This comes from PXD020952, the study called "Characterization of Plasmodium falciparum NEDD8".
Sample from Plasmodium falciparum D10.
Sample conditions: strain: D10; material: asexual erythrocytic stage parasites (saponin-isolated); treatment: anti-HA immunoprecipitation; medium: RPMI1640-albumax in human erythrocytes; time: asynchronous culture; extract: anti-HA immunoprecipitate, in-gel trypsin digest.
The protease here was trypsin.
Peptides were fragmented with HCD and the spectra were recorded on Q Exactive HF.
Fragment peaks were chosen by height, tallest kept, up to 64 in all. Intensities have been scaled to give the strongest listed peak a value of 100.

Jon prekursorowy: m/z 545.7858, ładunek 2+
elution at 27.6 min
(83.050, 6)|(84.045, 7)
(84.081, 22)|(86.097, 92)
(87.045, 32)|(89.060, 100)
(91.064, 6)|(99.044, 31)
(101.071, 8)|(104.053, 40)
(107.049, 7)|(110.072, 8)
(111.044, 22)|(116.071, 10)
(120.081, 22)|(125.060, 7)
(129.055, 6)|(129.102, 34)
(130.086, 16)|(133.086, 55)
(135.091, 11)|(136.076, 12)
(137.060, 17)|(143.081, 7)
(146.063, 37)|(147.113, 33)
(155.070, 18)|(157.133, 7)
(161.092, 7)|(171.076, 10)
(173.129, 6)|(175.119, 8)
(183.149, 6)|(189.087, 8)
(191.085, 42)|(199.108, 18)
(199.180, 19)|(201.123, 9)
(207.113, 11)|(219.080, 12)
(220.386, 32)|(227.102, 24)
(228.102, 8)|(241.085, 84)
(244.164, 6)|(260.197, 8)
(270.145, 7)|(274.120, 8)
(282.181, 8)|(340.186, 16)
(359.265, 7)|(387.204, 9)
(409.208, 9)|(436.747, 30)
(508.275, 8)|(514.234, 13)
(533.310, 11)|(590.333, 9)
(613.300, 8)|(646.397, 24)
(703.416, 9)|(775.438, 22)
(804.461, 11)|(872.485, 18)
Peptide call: MSPELC[Propionamide]VLK
Estimated confidence: good
Modified residues: propionamide on C6
Elemental formula: C47H83N11O14S2
Calculated monoisotopic mass: 1089.5562 Da
From protein: phosphatidylinositol 3-kinase (PF3D7_0515300, Q8I3V5)
Organism: Plasmodium falciparum
Precursor neutral mass: 1089.557 Da
Residues whose order the peaks leave open: M1-S2
Fragment annotation: 84.045 [E-H2O immonium] | 84.081 [K-NH3 immonium] | 86.097 [L/I immonium] | 104.053 [M immonium] | 129.102 [y1-H2O] | 130.086 [y1-NH3] | 147.113 [y1] | 191.085 [a2] | 219.080 [b2] | 260.197 [y2] | 340.186 [PEL internal] | 359.265 [y3] | 387.204 [LC[Propionamide]V internal] | 436.747 [y7++] | 514.234 [PELC[Propionamide] internal] | 533.310 [y4] | 613.300 [PELC[Propionamide]V internal] | 646.397 [y5] | 775.438 [y6] | 872.485 [y7]